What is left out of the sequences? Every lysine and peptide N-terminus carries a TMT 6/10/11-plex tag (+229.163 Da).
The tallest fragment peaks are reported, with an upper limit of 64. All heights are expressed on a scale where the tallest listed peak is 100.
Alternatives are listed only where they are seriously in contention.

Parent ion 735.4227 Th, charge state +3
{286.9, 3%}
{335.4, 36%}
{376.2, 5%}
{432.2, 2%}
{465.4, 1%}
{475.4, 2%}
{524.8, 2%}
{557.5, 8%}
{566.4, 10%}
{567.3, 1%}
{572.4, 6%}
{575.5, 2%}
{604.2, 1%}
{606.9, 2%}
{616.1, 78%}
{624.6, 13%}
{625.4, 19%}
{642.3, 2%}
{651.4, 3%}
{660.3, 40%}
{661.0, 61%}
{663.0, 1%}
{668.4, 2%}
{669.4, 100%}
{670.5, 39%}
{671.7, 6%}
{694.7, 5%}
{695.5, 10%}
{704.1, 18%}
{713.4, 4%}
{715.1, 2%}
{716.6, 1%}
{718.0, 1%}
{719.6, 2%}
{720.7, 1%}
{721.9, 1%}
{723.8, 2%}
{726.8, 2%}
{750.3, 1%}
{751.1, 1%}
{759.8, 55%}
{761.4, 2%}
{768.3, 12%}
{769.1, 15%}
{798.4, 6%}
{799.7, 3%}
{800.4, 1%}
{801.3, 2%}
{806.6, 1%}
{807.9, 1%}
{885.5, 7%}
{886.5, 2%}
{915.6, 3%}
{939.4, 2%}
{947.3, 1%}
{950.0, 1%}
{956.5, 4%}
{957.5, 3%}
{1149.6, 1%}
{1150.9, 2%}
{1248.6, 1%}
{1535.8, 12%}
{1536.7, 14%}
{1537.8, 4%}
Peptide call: TTPLASFTTVASEPPVK, 99%
Modifications: only the fixed ones; Molecular formula: C95[13C]8H168N20[15N]2O30; Monoisotopic mass: 2203.2506 Da; Mass error: -2.0 ppm; Intensity explained: 72%; Taxon: Homo sapiens; Observed mass: 2203.246 Da; Specificity: one end was not made by the enzyme; Stretches of unproven order: T1-T2, P3-A5, S6-T9
Peak identities: {"y4": 669.4, "b10-H2O^2": 616.1, "b13-H2O^2": 759.8, "b11^2": 660.3, "y4 isotope": 670.5, "y4^2": 335.4, "b12^2": 704.1, "b13 isotope": 1536.7, "b10^2": 624.6, "b13": 1535.8, "b13^2": 768.3, "b9-H2O^2": 566.4, "y6": 885.5, "y5": 798.4, "y3": 572.4, "y1": 376.2, "b5": 713.4, "y7": 956.5, "y3^2": 286.9, "y2": 475.4, "y6 isotope": 886.5, "b2": 432.2, "b9": 1149.6, "b10": 1248.6}

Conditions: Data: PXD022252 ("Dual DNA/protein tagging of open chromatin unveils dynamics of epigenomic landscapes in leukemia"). Sample species: Homo sapiens. Digested with trypsin. Precursors were fragmented using CID; instrument: LTQ Orbitrap. Fragment masses are of low resolution, good to about 0.5 m/z.